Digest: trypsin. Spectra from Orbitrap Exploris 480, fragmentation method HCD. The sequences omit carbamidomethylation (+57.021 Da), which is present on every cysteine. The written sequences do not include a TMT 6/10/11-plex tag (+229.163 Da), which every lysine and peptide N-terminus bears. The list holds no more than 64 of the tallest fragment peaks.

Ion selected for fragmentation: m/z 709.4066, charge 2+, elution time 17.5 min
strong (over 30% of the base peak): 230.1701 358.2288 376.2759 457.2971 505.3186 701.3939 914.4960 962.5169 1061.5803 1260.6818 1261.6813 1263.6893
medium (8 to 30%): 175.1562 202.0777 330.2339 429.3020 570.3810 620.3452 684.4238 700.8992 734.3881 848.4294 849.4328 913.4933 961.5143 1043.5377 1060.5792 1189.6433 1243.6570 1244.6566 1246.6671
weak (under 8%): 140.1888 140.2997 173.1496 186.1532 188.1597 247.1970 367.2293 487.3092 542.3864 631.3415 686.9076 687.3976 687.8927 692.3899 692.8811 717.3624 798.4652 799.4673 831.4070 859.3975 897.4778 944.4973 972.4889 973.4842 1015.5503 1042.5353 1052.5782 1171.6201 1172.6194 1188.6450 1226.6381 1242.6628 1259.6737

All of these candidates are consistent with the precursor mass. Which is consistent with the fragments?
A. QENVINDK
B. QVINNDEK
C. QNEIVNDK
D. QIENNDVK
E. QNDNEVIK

The answer is QVINNDEK, option B. For the b and y ions, the match counts are 4 for A, 14 for B, 4 for C, 4 for D and 4 for E.

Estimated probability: 99%
Peaks accounted for:
m/z 230.17: intact tag
m/z 358.23: b1
m/z 457.30: b2
m/z 505.32: y2
m/z 376.28: y1
m/z 570.38: b3
m/z 848.43: y5
m/z 961.51: y6
m/z 330.23: a1
m/z 913.49: b6
m/z 700.90: precursor-NH3++
m/z 1060.58: y7
m/z 429.30: a2
m/z 684.42: b4
m/z 734.39: y4
m/z 620.35: y3
m/z 798.47: b5
m/z 831.41: y5-NH3
m/z 542.39: a3
m/z 487.31: y2-H2O
m/z 1042.54: b7
m/z 717.36: y4-NH3